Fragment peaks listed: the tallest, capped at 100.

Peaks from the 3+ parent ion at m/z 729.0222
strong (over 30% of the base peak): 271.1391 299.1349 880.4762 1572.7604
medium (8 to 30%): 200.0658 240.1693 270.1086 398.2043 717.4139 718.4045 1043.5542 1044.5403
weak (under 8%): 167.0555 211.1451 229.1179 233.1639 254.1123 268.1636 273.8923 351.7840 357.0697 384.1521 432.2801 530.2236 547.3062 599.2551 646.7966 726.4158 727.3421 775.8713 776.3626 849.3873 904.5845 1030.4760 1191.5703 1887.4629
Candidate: [Formyl]-GNVVTNPGDLM[Oxidation]YYGIDATIK
Match confidence: 0.35
Fragment matches: {"y14": 1572.7604, "b3": 299.1349, "a3": 271.1391, "y8": 880.4762, "y7": 717.4139, "b4": 398.2043, "y9": 1043.5542, "b2": 200.0658, "internal-PGD": 270.1086, "internal-PGDLM[Oxidation]": 530.2236, "internal-YYG": 384.1521, "y4": 432.2801, "y5": 547.3062, "internal-DL": 229.1179}

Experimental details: The biological material was derived from Flavobacterium johnsoniae. The digestion used trypsin. MS used: Q Exactive Plus. Multiply charged fragments may be listed at their singly charged m/z, since the data were charge-deconvoluted.